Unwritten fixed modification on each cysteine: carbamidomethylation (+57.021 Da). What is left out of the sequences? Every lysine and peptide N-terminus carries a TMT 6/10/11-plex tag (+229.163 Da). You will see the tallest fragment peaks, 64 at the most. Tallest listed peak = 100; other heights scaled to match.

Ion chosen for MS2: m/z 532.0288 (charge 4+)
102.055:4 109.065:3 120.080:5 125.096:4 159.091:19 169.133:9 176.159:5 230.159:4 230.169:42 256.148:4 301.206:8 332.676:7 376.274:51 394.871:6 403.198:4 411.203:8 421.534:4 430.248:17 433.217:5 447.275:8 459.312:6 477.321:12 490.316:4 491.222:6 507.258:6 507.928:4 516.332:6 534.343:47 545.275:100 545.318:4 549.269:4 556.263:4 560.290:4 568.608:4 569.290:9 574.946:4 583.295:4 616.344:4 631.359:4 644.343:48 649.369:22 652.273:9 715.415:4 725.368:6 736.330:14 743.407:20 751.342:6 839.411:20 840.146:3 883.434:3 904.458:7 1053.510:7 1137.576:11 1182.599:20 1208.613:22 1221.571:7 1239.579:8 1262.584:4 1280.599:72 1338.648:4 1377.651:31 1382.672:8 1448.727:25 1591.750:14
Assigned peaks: {"102.055": "Imm-E", "159.091": "Imm-W", "230.159": "y2-H2O++", "230.169": "tag ion", "301.206": "b1", "376.274": "y1", "430.248": "b2", "459.312": "y2-H2O", "477.321": "y2", "491.222": "y7-NH3++", "516.332": "y3-H2O", "534.343": "y3", "545.275": "b3", "549.269": "y8++", "616.344": "a4", "631.359": "y4-H2O", "644.343": "b4", "649.369": "y4", "715.415": "a5", "743.407": "b5", "1262.584": "b9-H2O", "1280.599": "b9", "1377.651": "b10", "1382.672": "y10", "1591.750": "b12"}
Possible sequences:
* AEDVVVWVDPVDGTK, carrying a potassium ion in place of a proton (+37.956 Da) at an undetermined site	90%
Species: Nematostella vectensis
Observed mass: 2124.086 Da

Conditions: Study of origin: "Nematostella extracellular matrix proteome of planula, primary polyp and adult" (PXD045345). The origin of the sample is Nematostella vectensis. Experimental condition: material: decellularized mesoglea (extracellular matrix). Digest: trypsin. The mass spectrometer was Q Exactive.